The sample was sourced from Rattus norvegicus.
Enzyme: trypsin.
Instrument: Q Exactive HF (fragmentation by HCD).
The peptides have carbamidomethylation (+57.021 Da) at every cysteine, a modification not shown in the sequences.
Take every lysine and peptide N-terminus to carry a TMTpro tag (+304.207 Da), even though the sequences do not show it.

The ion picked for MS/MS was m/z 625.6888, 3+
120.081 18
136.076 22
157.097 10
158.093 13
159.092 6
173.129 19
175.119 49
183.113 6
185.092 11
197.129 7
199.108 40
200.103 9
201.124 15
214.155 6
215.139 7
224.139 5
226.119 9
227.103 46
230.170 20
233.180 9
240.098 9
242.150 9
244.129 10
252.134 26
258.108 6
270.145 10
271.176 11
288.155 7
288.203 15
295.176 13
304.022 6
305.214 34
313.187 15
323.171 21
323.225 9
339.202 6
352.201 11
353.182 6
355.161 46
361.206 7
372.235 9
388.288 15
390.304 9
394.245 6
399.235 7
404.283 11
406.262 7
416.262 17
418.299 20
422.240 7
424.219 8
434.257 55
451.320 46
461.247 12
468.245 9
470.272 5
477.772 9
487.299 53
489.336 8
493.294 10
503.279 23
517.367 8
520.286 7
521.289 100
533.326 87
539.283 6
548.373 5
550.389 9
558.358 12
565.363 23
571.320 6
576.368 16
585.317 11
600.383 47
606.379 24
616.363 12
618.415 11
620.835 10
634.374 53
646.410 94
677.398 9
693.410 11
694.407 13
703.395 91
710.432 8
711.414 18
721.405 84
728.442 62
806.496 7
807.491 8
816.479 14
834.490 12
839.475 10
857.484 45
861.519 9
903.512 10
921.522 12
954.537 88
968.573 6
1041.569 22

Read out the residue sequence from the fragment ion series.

The precursor is at m/z 625.6888, its charge is 3+, and its neutral mass is 1874.045 Da.

y ladder from the C-terminus, baseline water + proton = 19.018:
y1 175.119: +156.101 = R
y2 288.203: +113.084 = L/I
y3 416.262: +128.059 = Q
y4 487.299: +71.037 = A
y5 600.383: +113.084 = L/I
y6 728.442: +128.059 = Q
y7 857.484: +129.042 = E
y8 954.537: +97.053 = P
y9 1041.569: +87.032 = S
Step from the final y ion to the whole peptide (MH+): 833.48 = an unresolved gap

The b series goes from the N-terminus, and its starting value is a proton (1.007):
b1 434.257: +433.250 = E with the terminal +304.21
b2 521.289: +87.032 = S
b3 634.374: +113.085 = L/I
b4 721.405: +87.031 = S
b5 834.490: +113.085 = L/I
b6 921.522: +87.032 = S

The peptide assignment is ESISLSPEQLAQLR, for which the calculated mass is 1874.043 Da. The steps do not tell L from I, so the letters chosen there are not shown by the ladders.

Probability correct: 0.99
Fragment annotation:
521.289 b2
703.395 b4-H2O
954.537 y8
721.405 b4
728.442 y6
434.257 b1
634.374 b3
487.299 y4
175.119 y1
600.383 y5
355.161 internal PEQ
227.103 internal PE
857.484 y7
199.108 internal PE-CO
305.214 cleaved tag
606.379 a3
503.279 b2-H2O
1041.569 y9
173.129 internal SI-CO
711.414 y6-NH3
416.262 y3
288.203 y2
313.187 internal QLA
201.124 internal SI
816.479 b5-H2O
158.093 y1-NH3
616.363 b3-H2O
921.522 b6
834.490 b5
271.176 y2-NH3
693.410 a4
185.092 internal SP
157.097 internal SP-CO
270.145 internal SIS-H2O
493.294 a2
839.475 y7-H2O
903.512 b6-H2O
200.103 internal AQ
242.150 internal QL
468.245 internal PEQL
240.098 internal EQ-H2O
477.772 y8++
406.262 a1
399.235 y3-NH3
806.496 a5
288.155 internal SIS
214.155 internal QL-CO
258.108 internal EQ
183.113 internal SI-H2O
539.283 internal PEQLA
470.272 y4-NH3